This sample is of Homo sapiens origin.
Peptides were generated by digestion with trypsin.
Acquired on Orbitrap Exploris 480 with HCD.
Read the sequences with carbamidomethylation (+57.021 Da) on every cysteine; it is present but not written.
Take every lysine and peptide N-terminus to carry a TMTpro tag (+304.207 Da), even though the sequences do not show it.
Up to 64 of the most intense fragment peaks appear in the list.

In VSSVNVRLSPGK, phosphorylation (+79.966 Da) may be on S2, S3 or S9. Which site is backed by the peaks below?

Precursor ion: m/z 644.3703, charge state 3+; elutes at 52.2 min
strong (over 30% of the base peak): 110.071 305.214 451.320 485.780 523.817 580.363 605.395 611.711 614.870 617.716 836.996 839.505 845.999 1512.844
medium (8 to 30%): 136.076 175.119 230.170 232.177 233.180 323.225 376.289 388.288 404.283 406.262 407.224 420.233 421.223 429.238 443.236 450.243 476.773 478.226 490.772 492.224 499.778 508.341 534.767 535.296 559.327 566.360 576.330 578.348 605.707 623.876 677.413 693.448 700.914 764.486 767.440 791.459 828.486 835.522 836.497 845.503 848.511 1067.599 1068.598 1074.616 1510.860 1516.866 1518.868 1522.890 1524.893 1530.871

The ions b_7++ at 523.817, b_8++ at 580.363 and b_5 at 791.459 fit S9 and not S3. Localization to S9 is in line with b_7++ at 523.817, b_8++ at 580.363 and b_5 at 791.459; localization to S2 is not. The site is S9, and the peptide is written VSSVNVRLS(ph)PGK.

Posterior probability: 99%
Peak labels:
ion	m/z
cleaved tag	305.214
a_1	376.289
b_1	404.283
y_1	451.320
y_2	508.341
b_7++	523.817
b_3	578.348
b_8++	580.363
y_3	605.395
precursor-H3PO4+++	611.711
b_9-H3PO4++	614.870
b_4	677.413
b_5	791.459